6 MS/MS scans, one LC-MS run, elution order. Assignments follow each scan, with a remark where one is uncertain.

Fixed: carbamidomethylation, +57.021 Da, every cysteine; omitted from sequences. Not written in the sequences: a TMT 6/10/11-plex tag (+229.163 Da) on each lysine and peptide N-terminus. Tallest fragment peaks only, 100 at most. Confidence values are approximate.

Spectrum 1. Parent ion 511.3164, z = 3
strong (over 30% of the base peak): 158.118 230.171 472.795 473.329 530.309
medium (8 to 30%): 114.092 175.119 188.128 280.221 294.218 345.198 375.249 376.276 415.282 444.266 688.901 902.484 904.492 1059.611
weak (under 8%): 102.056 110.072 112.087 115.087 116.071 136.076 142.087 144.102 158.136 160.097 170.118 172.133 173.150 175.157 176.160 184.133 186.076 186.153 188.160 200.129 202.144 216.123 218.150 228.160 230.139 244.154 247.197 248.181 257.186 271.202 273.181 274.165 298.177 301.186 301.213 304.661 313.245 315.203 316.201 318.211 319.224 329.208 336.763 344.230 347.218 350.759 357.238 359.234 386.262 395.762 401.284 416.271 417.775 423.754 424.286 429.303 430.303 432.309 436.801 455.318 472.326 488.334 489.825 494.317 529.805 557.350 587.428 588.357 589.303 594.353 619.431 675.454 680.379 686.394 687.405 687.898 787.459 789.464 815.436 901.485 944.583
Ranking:
#1 KLEDN(deam)PK [99%]
Chemical formula: C60[13C]12H121N12[15N]3O20; Mass error: +3.1 ppm; Protein: Elongation factor 1-alpha 2 (Eef1a2, P62631); Observed mass: 1530.927 Da; Residues the ladder does not order: none
Annotated peaks: 376.276: y1+, 473.329: y2+, 588.357: y3+, 587.428: b1+, 294.218: b1++, 350.759: b2++, 415.282: b3++, 944.583: b4+, 472.795: b4++, 1059.611: b5+, 530.309: b5++, 455.318: y2-H2O+, 102.056: imm E, 230.171: whole tag

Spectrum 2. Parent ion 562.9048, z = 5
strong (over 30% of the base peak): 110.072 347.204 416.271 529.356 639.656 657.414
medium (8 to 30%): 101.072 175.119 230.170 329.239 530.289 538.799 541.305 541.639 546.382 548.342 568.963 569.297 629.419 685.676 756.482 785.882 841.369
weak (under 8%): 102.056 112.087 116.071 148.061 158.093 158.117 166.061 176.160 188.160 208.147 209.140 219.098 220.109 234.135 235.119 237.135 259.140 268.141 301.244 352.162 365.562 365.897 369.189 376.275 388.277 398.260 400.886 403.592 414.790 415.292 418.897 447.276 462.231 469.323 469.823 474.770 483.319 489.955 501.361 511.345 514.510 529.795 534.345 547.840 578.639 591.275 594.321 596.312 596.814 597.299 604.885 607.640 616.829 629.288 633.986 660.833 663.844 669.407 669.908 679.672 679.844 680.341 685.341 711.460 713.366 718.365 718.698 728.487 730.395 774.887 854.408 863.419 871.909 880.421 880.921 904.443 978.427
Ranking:
#1 VSLQVHPDRVEEDQKEDATR via the M+1 peak [99%]
Chemical formula: C113[13C]8H199N33[15N]2O41; Protein: DnaJ homolog subfamily C member 9 (Dnajc9, Q91WN1); Observed mass: 2809.488 Da (M+1 peak); Residues the ladder does not order: P7-D8, V10-E11, A18-T19
Annotated peaks: 175.119: y1+, 347.204: y3+, 462.231: y4+, 591.275: y5+, 474.770: y6++, 538.799: y7++, 596.312: y8++, 660.833: y9++, 774.887: y11++, 568.963: y12+++, 639.656: y14+++, 685.341: y15+++, 718.365: y16+++, 329.239: b1+, 416.271: b2+, 529.356: b3+, 657.414: b4+, 756.482: b5+, 447.276: b6++, 578.639: b13+++, 158.093: y1-NH3+, 259.140: y2-NH3+, 529.795: y7-H2O++, 530.289: y7-NH3++, 398.260: b2-H2O+, 511.345: b3-H2O+, 301.244: a1+, 388.277: a2+, 501.361: a3+, 629.419: a4+, 728.487: a5+, 209.140: int. VH-CO, 235.119: int. HP, 237.135: int. VH, 369.189: int. PDR, 597.299: int. PDRVE, 730.395: int. EDQK, 101.072: imm Q, 102.056: imm E, 110.072: imm H, 112.087: imm R-NH3, 230.170: whole tag, 569.297: y12+++ isotope, 596.814: y8++ isotope, 685.676: y15+++ isotope, 718.698: y16+++ isotope

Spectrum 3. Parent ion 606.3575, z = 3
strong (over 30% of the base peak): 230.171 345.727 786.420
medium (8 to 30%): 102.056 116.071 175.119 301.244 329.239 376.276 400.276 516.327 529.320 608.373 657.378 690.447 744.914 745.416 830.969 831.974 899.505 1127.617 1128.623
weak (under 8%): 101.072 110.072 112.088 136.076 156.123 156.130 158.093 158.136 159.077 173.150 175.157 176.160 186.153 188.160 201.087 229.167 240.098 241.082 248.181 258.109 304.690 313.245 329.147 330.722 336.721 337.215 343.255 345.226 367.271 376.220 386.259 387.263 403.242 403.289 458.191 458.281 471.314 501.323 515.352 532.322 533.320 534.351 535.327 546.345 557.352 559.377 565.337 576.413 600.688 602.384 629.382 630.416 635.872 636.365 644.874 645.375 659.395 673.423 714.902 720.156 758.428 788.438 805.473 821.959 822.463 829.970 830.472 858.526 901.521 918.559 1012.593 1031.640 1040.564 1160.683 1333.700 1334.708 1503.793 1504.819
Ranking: no reliable match
Observed mass: 1816.051 Da

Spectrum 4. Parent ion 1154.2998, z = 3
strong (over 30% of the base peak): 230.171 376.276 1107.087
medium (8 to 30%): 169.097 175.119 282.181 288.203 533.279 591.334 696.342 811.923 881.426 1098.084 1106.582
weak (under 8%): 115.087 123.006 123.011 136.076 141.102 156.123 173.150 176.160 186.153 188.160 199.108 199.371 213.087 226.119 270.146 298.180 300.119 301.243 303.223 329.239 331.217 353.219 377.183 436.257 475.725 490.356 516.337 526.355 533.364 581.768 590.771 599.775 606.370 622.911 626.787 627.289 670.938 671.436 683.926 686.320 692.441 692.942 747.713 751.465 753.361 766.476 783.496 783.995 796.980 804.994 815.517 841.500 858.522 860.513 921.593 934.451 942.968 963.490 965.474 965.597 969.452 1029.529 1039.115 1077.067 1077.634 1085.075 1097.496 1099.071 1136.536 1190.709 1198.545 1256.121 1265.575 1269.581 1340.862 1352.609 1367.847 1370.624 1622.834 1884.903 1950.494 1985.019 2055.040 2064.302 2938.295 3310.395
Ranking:
#1 TSDYGQSETATPALAQPQ(deam)PAKPVERK via the M+2 peak [85%]
#2 anything else [15%]
Chemical formula: C143[13C]12H251N36[15N]3O49; Observed mass: 3459.878 Da (M+2 peak); Residues the ladder does not order: S2-D3, S7-E8, P12-Q16, P17-R25
Annotated peaks: 376.276: y1+, 804.994: y10++, 331.217: b1+, 533.279: b3+, 696.342: b4+, 753.361: b5+, 881.426: b6+, 1097.496: b8+, 1198.545: b9+, 1269.581: b10+, 1370.624: b11+, 860.513: y11-NH3++, 1352.609: b11-H2O+, 303.223: a1+, 270.146: int. ATP, 282.181: int. PAL, 353.219: int. PALA, 526.355: int. PAK, 136.076: imm Y, 230.171: whole tag

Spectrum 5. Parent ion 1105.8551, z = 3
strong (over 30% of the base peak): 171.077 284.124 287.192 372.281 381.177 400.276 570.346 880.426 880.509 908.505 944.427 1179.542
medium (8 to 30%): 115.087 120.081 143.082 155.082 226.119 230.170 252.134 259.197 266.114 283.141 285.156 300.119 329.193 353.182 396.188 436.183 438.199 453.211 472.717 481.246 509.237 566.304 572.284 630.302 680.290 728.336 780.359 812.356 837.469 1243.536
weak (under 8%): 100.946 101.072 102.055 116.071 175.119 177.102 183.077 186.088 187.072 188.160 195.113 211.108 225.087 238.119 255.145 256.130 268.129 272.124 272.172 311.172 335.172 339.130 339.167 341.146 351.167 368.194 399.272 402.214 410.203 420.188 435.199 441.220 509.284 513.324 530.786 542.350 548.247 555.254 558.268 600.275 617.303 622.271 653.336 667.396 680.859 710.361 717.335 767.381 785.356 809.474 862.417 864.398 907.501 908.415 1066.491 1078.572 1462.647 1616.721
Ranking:
#1 GLP(ox)GPP(ox)GAP(ox)GPQGFQGPPGEP(ox)GEP(ox)GGSGPM(ox)GPR [65%]
#2 GLP(ox)GPP(ox)GAP(ox)GPQGFQGPPGEP(ox)GEP(ox)GGSGP(ox)MGPR [10%]
#3 anything else [25%]
The site of the modification is ambiguous.
Observed mass: 3314.543 Da
Annotated peaks for the first candidate: 175.119: y1+, 272.172: y2+, 329.193: y3+, 630.302: y6+, 717.335: y7+, 944.427: y10+, 472.717: y10++, 1243.536: y13+, 622.271: y13++, 812.356: y17++, 287.192: b1+, 400.276: b2+, 513.324: b3+, 570.346: b4+, 667.396: b5+, 837.469: b7+, 908.505: b8+, 1078.572: b10+, 255.145: y2-NH3+, 509.284: y5-CH4SO+, 566.304: y6-CH4SO+, 653.336: y7-CH4SO+, 710.361: y8-CH4SO+, 767.381: y9-CH4SO+, 880.426: y10-CH4SO+, 1066.491: y12-CH4SO+, 1179.542: y13-CH4SO+, 1462.647: y16-CH4SO+, 780.359: y17-CH4SO++, 1616.721: y18-CH4SO+, 259.197: a1+, 372.281: a2+, 542.350: a4+, 809.474: a7+, 880.509: a8+, 252.134: int. GPP, 266.114: int. PGE-H2O, 268.129: int. P(ox)GP, 283.141: int. GPQ, 284.124: int. PGE, 300.119: int. GEP(ox), 339.167: int. PP(ox)GA, 381.177: int. P(ox)GPP(ox), 396.188: int. P(ox)GPQ, 438.199: int. P(ox)GPP(ox)G, 453.211: int. P(ox)GPQG, 509.237: int. P(ox)GPP(ox)GA, 558.268: int. PQGFQ, 600.275: int. P(ox)GPQGF, 101.072: imm Q, 102.055: imm E, 120.081: imm F, 230.170: whole tag

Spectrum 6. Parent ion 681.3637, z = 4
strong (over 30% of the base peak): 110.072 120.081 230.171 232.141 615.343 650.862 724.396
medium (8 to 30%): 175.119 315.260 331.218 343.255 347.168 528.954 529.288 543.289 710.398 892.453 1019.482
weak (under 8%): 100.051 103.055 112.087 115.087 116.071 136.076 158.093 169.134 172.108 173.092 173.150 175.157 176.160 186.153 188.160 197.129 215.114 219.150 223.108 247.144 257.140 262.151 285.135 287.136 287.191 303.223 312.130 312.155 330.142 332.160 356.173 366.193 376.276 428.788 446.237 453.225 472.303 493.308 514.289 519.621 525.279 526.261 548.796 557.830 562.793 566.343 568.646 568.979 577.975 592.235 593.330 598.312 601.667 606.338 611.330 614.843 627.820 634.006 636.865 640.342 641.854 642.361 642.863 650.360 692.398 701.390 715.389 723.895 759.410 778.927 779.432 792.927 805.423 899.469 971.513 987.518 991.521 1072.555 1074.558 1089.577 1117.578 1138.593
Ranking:
#1 TPAKEEDAFHFVSYVPVN(deam)GR [99%]
Chemical formula: C119[13C]8H190N28[15N]2O36; Mass error: +3.3 ppm; Protein: Ubiquitin carboxyl-terminal hydrolase isozyme L5 (Uchl5, Q9WUP7); Observed mass: 2721.426 Da; Residues the ladder does not order: P2-K4
Annotated peaks: 175.119: y1+, 232.141: y2+, 347.168: y3+, 446.237: y4+, 543.289: y5+, 642.361: y6+, 805.423: y7+, 892.453: y8+, 991.521: y9+, 1138.593: y10+, 331.218: b1+, 428.788: b4++, 493.308: b5++, 557.830: b6++, 615.343: b7++, 650.862: b8++, 724.396: b9++, 792.927: b10++, 528.954: b10+++, 577.975: b11+++, 158.093: y1-NH3+, 215.114: y2-NH3+, 330.142: y3-NH3+, 526.261: y5-NH3+, 606.338: b7-H2O++, 641.854: b8-H2O++, 715.389: b9-H2O++, 303.223: a1+, 169.134: int. VP-CO, 197.129: int. VP, 219.150: int. FV-CO, 247.144: int. FV, 257.140: int. FH-CO, 285.135: int. FH, 312.155: int. PVN(deam), 356.173: int. AFH, 899.469: int. PAKEED, 110.072: imm H, 112.087: imm R-NH3, 120.081: imm F, 136.076: imm Y, 230.171: whole tag, 529.288: b10+++ isotope

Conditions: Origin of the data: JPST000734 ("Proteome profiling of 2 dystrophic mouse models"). This one is from Mus musculus. The sample: strain: C57BL/6 background; material: tibialis anterior muscle; health: mixed: healthy and Duchenne muscular dystrophy models; time: 80 weeks of age; multiplexed genotypes: wild type, mdx, mdx52 (3 mice each); fraction: IEF fraction 59. The proteins were cleaved with trypsin. Fragmentation by HCD; spectra measured on Q Exactive.